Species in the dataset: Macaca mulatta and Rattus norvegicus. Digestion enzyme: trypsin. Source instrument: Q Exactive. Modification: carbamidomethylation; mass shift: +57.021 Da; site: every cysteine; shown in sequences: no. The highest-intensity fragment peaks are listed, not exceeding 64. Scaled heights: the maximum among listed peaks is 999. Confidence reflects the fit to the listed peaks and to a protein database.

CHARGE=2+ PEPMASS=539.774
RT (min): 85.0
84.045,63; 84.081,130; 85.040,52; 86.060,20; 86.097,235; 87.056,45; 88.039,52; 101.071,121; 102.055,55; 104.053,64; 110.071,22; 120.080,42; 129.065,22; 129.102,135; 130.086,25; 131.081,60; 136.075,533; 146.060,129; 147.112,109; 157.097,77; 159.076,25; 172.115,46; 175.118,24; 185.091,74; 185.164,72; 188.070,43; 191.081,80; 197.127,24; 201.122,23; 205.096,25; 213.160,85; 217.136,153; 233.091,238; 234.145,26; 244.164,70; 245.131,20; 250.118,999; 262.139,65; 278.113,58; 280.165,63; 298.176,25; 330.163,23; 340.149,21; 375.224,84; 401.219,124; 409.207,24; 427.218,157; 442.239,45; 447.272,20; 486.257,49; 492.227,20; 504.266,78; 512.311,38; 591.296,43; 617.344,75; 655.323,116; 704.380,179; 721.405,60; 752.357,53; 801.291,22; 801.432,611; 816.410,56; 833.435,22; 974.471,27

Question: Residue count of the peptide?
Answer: 9 amino acid residues.

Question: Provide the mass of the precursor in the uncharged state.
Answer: Neutral mass: 1077.533 Da; formula: (m/z − 1.00728) × 2.

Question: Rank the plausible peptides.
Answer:
1. NYPSLELDK (prob. 0.99)

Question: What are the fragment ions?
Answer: 147.112 (y1) | 262.139 (y2) | 375.224 (y3) | 504.266 (y4) | 617.344 (y5) | 704.380 (y6) | 801.432 (y7) | 401.219 (y7(2+)) | 278.113 (b2) | 129.102 (y1-H2O) | 130.086 (y1-NH3) | 486.257 (y4-H2O) | 87.056 (a1) | 250.118 (a2) | 157.097 (internal PS-CO) | 185.091 (internal PS) | 201.122 (internal SL) | 280.165 (internal PSL-H2O) | 298.176 (internal PSL) | 330.163 (internal SLE) | 427.218 (internal PSLE) | 655.323 (internal PSLELD) | 84.045 (immonium E-H2O) | 84.081 (immonium K-NH3) | 86.097 (immonium L/I) | 88.039 (immonium D) | 102.055 (immonium E) | 136.075 (immonium Y)

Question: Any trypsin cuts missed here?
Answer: None were missed.

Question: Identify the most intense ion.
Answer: The peak at m/z 250.118 belongs to a2, i.e. the first 2 residues (NY), charge 1+, minus CO.